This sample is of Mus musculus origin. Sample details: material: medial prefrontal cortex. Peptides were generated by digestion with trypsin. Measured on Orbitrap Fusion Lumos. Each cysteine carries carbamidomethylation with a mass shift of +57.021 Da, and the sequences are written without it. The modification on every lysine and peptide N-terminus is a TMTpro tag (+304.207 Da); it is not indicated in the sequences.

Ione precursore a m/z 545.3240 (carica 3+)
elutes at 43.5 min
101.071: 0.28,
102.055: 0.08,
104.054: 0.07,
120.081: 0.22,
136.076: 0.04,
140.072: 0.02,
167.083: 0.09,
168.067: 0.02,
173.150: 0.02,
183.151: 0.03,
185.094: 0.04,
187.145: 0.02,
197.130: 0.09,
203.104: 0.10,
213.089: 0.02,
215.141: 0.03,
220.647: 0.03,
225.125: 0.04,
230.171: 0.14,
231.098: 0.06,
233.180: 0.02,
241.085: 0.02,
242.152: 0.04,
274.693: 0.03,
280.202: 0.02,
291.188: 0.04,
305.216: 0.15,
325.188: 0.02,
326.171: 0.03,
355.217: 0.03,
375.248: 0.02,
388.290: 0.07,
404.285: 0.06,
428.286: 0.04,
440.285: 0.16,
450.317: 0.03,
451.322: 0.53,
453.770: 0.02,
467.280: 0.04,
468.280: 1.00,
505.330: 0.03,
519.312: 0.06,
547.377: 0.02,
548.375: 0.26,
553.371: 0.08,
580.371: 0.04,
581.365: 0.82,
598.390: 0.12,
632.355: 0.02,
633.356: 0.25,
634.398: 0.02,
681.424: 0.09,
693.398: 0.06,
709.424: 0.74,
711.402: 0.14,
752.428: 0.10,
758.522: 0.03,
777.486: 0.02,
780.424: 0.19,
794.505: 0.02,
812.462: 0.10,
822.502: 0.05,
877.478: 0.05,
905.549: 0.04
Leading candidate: YIQLTEMK
Certainty: almost certain
Alternatives: none found
Theoretical neutral mass: 1632.9406 Da
Mass error: +5.8 ppm
Explained intensity: 67%
Cleavages seen: 6 of 7
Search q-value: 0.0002
Source protein: Tetratricopeptide repeat protein 9A (Ttc9, Q3V038)
Organism: Mus musculus
Precursor neutral mass: 1632.950 Da
Residues whose order the peaks leave open: E6-M7
Explained peaks: 451.322 y1 +K, 711.402 y3 +EM, 812.462 y4 +T, 468.280 b1 +Y, 581.365 b2 +I, 709.424 b3 +Q, 822.502 b4 +L, 693.398 y3-H2O, 905.549 b5-H2O, 440.285 a1, 553.371 a2, 681.424 a3, 187.145 LT-CO internal, 197.130 LT-H2O internal, 203.104 TE-CO internal, 213.089 TE-H2O internal, 215.141 LT internal, 231.098 TE internal, 242.152 IQ internal, 101.071 immonium Q, 102.055 immonium E, 104.054 immonium M, 136.076 immonium Y, 305.216 cleaved tag